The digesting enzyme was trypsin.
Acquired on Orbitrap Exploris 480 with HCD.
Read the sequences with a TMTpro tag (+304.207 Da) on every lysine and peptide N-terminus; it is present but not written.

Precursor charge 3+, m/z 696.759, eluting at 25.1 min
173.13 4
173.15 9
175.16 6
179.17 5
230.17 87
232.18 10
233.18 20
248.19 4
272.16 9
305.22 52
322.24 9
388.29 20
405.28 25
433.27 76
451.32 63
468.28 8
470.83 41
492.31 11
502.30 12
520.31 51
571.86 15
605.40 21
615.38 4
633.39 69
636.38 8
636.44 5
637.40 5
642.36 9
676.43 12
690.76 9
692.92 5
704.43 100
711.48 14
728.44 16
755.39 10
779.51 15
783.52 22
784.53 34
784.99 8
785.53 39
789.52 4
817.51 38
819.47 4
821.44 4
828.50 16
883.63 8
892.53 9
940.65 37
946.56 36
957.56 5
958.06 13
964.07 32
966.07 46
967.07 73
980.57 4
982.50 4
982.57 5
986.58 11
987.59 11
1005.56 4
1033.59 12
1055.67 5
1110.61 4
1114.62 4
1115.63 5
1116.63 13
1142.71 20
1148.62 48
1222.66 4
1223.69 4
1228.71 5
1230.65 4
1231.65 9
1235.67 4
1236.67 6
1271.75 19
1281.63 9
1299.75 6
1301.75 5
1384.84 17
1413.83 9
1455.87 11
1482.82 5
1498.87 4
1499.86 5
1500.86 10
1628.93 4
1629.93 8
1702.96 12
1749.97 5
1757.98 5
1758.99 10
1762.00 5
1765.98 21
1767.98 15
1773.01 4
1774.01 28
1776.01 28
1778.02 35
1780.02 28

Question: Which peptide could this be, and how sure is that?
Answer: QSLAIESDGKK
Match probability: 99%

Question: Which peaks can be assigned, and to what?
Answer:
int. SLA: 272.16
intact tag: 305.22
a(1): 405.28
b(1): 433.27
y(1): 451.32
y(3)++: 470.83
a(2): 492.31
b(2)-H2O: 502.30
b(2): 520.31
y(5)++: 571.86
a(3): 605.40
b(3)-H2O: 615.38
b(3): 633.39
y(6)++: 636.38
a(4): 676.43
precursor-H2O+++: 690.76
y(7)++: 692.92
b(4): 704.43
y(8)++: 728.44
y(9)++: 784.99
a(5): 789.52
b(5): 817.51
b(10)++: 819.47
y(10)++: 828.50
y(2): 883.63
y(3): 940.65
b(6): 946.56
b(7): 1033.59
y(4): 1055.67
y(5): 1142.71
b(8): 1148.62
y(6): 1271.75
y(7): 1384.84
y(8): 1455.87

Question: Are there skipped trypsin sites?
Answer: 1 missed, following K10.

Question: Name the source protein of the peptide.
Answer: Phosphatidylcholine transfer protein (Pctp, P53808), residues 157 to 167.

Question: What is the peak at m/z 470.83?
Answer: The peak at m/z 470.83 is the ion y(3)++, which here means the last 3 residues (GKK), charge 2+.